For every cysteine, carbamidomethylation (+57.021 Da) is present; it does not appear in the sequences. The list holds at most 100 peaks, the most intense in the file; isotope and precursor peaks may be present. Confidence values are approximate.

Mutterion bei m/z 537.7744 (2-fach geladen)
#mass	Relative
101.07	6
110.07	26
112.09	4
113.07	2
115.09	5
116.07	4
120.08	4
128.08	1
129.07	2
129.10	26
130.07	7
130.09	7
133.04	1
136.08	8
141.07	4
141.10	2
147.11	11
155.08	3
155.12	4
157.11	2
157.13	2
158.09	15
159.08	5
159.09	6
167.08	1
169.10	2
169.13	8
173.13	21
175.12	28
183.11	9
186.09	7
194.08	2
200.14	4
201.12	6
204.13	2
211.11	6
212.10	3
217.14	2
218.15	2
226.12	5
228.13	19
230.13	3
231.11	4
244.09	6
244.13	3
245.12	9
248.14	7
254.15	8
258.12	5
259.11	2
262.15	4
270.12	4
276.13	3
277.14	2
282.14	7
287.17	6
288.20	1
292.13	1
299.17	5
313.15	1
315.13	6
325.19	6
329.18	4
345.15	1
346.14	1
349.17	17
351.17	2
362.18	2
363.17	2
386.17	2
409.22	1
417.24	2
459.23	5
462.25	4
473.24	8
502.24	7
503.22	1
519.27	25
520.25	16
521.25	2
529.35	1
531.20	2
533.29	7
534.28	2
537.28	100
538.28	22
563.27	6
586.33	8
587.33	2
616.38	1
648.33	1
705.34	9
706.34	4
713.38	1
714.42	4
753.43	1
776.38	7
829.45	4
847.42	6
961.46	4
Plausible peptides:
* LNAAGDAISDK: high, 99%
Mods: none | Chemical formula: C44H75N13O18 | Calculated mass: 1073.5353 Da | Error: -1.0 ppm | Share of listed intensity explained: 24% | Bonds covered: 9 of 10 | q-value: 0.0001 | From protein: Glucose-repressible gene protein (grg-1, P22151) | Residues the ladder does not order: S9-D10
Annotated peaks: 129.10 -> y1-H2O+, 228.13 -> b2+, 349.17 -> y3+, 147.11 -> y1+, 705.34 -> y7+, 282.14 -> b3-NH3+, 776.38 -> y8+, 130.09 -> y1-NH3+, 533.29 -> y5+, 847.42 -> y9+, 315.13 -> AAGD internal, 211.11 -> b2-NH3+, 244.09 -> AGD internal, 299.17 -> b3+, 200.14 -> a2+, 462.25 -> y4+, 706.34 -> y7+ iso1, 961.46 -> y10+, 244.13 -> y2-H2O+, 648.33 -> y6+, 409.22 -> b5-H2O+

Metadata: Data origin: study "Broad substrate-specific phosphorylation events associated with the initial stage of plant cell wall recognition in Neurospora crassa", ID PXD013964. Sample: Neurospora crassa. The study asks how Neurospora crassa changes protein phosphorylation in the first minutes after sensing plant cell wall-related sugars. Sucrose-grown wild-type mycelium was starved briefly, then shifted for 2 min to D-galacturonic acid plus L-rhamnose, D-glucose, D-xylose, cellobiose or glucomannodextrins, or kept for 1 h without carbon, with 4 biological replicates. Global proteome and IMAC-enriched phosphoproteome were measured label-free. The sample: strain: FGSC 2489; genotype: wild type; medium: Vogel's salts, pre-grown on 2% sucrose; treatment: glucomannodextrins; dose: 2 mM; time: 2 minute. The protein sample was treated with trypsin for digestion. Instrument used: Q Exactive.